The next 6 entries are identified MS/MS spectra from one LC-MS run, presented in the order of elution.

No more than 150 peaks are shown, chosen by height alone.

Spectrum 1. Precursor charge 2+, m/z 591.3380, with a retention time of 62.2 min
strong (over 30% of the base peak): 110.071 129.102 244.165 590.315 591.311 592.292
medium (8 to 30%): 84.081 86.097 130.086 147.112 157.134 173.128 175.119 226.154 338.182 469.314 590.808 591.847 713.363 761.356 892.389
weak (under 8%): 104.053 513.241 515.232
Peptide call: ISHLFDPKPK
Match confidence: 90%
Assigned peaks:
84.081,Imm-K-NH3
86.097,Imm-L/I
110.071,Imm-H
129.102,y1-H2O
130.086,y1-NH3
147.112,y1
173.128,a2
226.154,y2-H2O
244.165,y2
338.182,b3
469.314,y4
713.363,b6

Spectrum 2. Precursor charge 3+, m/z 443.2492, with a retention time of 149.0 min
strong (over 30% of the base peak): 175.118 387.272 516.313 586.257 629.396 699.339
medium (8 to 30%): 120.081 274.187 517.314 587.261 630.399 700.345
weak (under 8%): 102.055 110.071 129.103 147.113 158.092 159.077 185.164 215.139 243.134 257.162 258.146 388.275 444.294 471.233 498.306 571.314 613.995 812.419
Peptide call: RQGEDLLELVR
Match confidence: 99%
Assigned peaks:
102.055,Imm-E
158.092,y1-NH3
175.118,y1
215.139,LE-CO internal
243.134,LE internal
257.162,y2-NH3
274.187,y2
387.272,y3
388.275,y3 isotope
471.233,b4
498.306,y4-H2O
516.313,y4
517.314,y4 isotope
586.257,b5
587.261,b5 isotope
629.396,y5
630.399,y5 isotope
699.339,b6
700.345,b6 isotope
812.419,b7

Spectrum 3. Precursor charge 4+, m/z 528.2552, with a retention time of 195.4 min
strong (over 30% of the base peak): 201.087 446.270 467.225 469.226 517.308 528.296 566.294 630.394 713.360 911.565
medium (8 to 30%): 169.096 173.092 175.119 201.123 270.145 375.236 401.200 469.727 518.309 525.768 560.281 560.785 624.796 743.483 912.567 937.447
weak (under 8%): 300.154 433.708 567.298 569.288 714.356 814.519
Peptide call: DHGRELSAAISEMFVYER
Match confidence: 90%
Assigned peaks:
175.119,y1
201.123,LS internal
401.200,ELSA internal
433.708,b8++
467.225,y3
469.226,b9++
469.727,b9++ isotope
525.768,b10++
560.281,b11-H2O++
560.785,b11-H2O++ isotope
566.294,y4
567.298,y4 isotope
569.288,b11++
624.796,b12-H2O++
713.360,y5
937.447,b9

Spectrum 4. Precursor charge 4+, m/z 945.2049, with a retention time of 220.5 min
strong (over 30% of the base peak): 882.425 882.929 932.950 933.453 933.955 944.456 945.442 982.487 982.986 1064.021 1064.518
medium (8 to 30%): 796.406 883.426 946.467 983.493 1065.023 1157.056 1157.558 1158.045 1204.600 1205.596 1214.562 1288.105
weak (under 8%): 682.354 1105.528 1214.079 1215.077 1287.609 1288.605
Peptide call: IKIEQFDC(+57.02)AVFNGEYVTGDIDEAYLDRIEQAR
Match confidence: 90%
Assigned peaks:
682.354,y11++
796.406,y13++
882.425,y15++
882.929,y15++ isotope
883.426,y15++ 2nd isotope
932.950,y16++
933.453,y16++ isotope
933.955,y16++ 2nd isotope
982.487,y17++
982.986,y17++ isotope
983.493,y17++ 2nd isotope
1064.021,y18++
1064.518,y18++ isotope
1065.023,y18++ 2nd isotope
1105.528,b9
1157.056,y20++
1157.558,y20++ isotope
1204.600,b10
1205.596,b10 isotope
1214.079,y21++
1287.609,y22++
1288.105,y22++ isotope
1288.605,y22++ 2nd isotope

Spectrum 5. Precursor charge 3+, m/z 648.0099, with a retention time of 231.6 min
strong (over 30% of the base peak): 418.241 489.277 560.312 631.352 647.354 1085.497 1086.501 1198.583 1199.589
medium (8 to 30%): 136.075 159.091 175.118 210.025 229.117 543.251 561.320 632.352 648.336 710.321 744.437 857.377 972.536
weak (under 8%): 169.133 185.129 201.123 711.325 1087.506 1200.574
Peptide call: (-17.03)-QRGQEQFLDLLAAAGVSR
Match confidence: 99%
Assigned peaks:
175.118,y1
185.129,LA internal
201.123,LD-CO internal
229.117,LD internal
418.241,y4
489.277,y5
543.251,b9++
560.312,y6
561.320,y6 isotope
631.352,y7
632.352,y7 isotope
710.321,b6
711.325,b6 isotope
744.437,y8
857.377,b7
972.536,y10
1085.497,b9
1086.501,b9 isotope
1087.506,b9 2nd isotope
1198.583,b10
1199.589,b10 isotope

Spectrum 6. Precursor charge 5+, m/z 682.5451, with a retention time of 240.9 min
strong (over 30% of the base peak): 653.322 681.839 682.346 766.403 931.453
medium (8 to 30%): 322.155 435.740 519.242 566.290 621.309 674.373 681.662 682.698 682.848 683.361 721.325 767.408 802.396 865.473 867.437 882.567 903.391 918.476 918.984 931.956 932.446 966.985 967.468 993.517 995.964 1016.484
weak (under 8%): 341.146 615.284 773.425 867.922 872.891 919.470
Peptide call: C(+57.02)HFHVHIPSNPDFSSLNLAAAVQVLSYEVR picked at isotope +1
Match confidence: 90%
Assigned peaks:
341.146,b5++
566.290,y4
615.284,b10++
653.322,y5
682.346,prec^5
721.325,b12++
766.403,y6
767.408,y6 isotope
865.473,y7
872.891,b15-H2O++
931.453,b7
993.517,y8

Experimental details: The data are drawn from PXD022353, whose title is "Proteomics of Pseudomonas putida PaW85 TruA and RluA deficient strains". Derived from Pseudomonas putida KT2440. Sample details: strain: PaW85 (KT2440 isogenic); material: whole cells; genotype: rluA deletion; medium: M9 glucose + casamino acids; time: mid-log phase. The proteins underwent trypsin digestion. Data were collected on LTQ Orbitrap XL.